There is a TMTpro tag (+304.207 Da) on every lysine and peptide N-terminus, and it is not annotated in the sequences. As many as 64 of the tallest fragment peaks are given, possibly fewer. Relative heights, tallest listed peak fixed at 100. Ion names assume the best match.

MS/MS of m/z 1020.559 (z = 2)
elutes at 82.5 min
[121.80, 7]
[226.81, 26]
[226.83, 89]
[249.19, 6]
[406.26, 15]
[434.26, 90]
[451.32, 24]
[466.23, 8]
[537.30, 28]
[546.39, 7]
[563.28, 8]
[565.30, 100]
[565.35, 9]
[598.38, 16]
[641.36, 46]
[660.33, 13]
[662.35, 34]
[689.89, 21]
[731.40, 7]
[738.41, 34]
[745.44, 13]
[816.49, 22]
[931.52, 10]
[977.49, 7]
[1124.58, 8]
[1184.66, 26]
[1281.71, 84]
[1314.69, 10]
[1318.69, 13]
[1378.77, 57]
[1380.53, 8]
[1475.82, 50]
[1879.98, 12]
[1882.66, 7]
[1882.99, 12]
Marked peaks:
y1 451.32
y2 598.38
y4 816.49
y5 931.52
y8 1184.66
y9 1281.71
y9++ 641.36
y10 1378.77
y10++ 689.89
y11 1475.82
y11++ 738.41
b1 434.26
b2 565.30
b3 662.35
a1 406.26
a2 537.30
int PPGVD 466.23
int PPPGVD 563.28
Ranked matches:
1. EMPPPPGVDFAFK, 99%
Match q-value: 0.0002
Organism: Bdellovibrio bacteriovorus
Order not shown by the fragments: P6-V8, F10-A11

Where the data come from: Organism: Bdellovibrio bacteriovorus HD100. Sample conditions: strain: HD100 and K-12 MG1655; material: cell pellet; genotype: wild type; medium: Ca/HEPES buffer. Protease: trypsin. The experiment used Orbitrap Fusion Lumos as its mass spectrometer.